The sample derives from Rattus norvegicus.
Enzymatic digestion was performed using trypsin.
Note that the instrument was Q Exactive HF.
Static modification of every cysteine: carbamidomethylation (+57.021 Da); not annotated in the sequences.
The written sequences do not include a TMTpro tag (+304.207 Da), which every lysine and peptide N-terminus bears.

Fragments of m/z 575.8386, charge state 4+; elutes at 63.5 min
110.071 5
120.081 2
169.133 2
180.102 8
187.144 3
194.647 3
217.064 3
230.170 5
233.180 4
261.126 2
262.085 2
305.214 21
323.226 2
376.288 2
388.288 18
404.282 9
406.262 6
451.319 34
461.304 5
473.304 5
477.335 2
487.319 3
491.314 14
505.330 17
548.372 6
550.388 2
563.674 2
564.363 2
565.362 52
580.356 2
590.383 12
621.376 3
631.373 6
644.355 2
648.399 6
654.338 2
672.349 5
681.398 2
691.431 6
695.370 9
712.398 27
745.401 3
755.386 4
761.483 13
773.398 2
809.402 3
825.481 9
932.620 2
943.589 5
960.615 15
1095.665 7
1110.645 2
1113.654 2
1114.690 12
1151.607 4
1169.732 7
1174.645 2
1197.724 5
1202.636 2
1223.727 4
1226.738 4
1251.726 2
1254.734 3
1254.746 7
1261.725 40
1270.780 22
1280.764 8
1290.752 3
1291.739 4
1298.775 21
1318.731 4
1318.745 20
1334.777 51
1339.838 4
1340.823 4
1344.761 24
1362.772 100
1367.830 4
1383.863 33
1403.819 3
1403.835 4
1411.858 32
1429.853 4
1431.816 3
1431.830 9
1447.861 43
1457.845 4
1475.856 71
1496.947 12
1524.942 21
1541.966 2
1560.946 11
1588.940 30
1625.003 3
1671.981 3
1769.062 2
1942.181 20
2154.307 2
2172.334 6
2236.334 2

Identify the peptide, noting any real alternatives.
{"VSVTIRPGM[+15.9949]TLLM[+15.9949]NK": "95%"}

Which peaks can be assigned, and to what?
b10 1362.772 | b11 1475.856 | y2 565.362 | a10 1334.777 | a11 1447.861 | b9 1261.725 | y1 451.319 | b11-CH4SO 1411.858 | b12 1588.940 | y3 712.398 | b10-H2O 1344.761 | b10-CH4SO 1298.775 | whole tag 305.214 | b12-CH4SO 1524.942 | b6 960.615 | b2 491.314 | y4-CH4SO 761.483 | b8 1114.690 | b3 590.383 | a12 1560.946 | b1 404.282 | y3-NH3 695.370 | y4 825.481 | y3-CH4SO 648.399 | b4 691.431 | b2-H2O 473.304 | b6-NH3 943.589 | b9-CH4SO 1197.724 | b11-H2O 1457.845 | b13-CH4SO 1671.981 | internal-LM[+15.9949] 261.126 | a1 376.288 | a6 932.620 | internal-M[+15.9949]N 262.085

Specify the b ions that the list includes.
b1, b2, b3, b4, b6, b8, b9, b10, b11 and b12.

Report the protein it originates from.
D-dopachrome decarboxylase (Ddt, P80254), residues 38 to 52.

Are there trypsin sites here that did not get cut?
Zero missed sites.

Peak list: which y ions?
y1, y2, y3 and y4.